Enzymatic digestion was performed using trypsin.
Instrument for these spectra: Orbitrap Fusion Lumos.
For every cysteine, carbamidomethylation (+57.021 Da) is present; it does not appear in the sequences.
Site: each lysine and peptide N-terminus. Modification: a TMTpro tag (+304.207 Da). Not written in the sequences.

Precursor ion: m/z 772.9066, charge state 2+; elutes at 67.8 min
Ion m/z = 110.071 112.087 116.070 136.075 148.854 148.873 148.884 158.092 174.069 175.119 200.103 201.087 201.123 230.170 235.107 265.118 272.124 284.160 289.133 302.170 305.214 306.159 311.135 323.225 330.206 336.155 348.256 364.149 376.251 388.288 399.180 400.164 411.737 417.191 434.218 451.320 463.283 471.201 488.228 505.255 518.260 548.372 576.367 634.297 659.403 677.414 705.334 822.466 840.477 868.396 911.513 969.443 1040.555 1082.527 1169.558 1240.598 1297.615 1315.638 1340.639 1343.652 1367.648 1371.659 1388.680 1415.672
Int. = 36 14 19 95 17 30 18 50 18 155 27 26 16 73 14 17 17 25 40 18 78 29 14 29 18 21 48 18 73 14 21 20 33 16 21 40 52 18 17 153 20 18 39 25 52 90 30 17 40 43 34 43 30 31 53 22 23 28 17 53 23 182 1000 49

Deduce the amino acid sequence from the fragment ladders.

With m/z 772.9066 and charge 2+, the precursor has a neutral mass of 1543.799 Da.

For the y series, read from the C-terminus and start from water plus a proton (19.018):
y1 175.119: +156.101 = R
y2 306.159: +131.040 = M
y3 434.218: +128.059 = Q
y4 505.255: +71.037 = A
y5 634.297: +129.042 = E
y6 705.334: +71.037 = A
y7 868.396: +163.062 = Y
y8 969.443: +101.047 = T
y9 1082.527: +113.084 = L/I
y10 1169.558: +87.031 = S
The gap from the last y ion to the whole peptide (MH+) is 375.25, which corresponds to A with the terminal +304.21

The b series is read from the N-terminus and starts from a proton (1.007):
b1 376.251: +375.244 = A with the terminal +304.21
b2 463.283: +87.032 = S
b3 576.367: +113.084 = L/I
b4 677.414: +101.047 = T
b5 840.477: +163.063 = Y
b6 911.513: +71.036 = A
b7 1040.555: +129.042 = E

The spectrum is assigned to ASLTYAEAQMR, calculated mass 1543.799 Da. These steps cannot tell L from I.

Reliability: 99%
Fragment matches: 175.119 -> y1, 505.255 -> y4, 136.075 -> Y immonium, 677.414 -> b4, 305.214 -> whole tag, 376.251 -> b1, 1169.558 -> y10, 463.283 -> b2, 659.403 -> b4-H2O, 158.092 -> y1-NH3, 348.256 -> a1, 969.443 -> y8, 868.396 -> y7, 840.477 -> b5, 289.133 -> y2-NH3, 576.367 -> b3, 911.513 -> b6, 1082.527 -> y9, 1040.555 -> b7, 705.334 -> y6, 306.159 -> y2, 284.160 -> internal-SLT-H2O, 634.297 -> y5, 336.155 -> internal-TYA, 434.218 -> y3, 548.372 -> a3, 302.170 -> internal-SLT, 364.149 -> internal-YAE, 488.228 -> y4-NH3, 822.466 -> b5-H2O, 272.124 -> internal-AEA, 417.191 -> y3-NH3, 112.087 -> R-NH3 immonium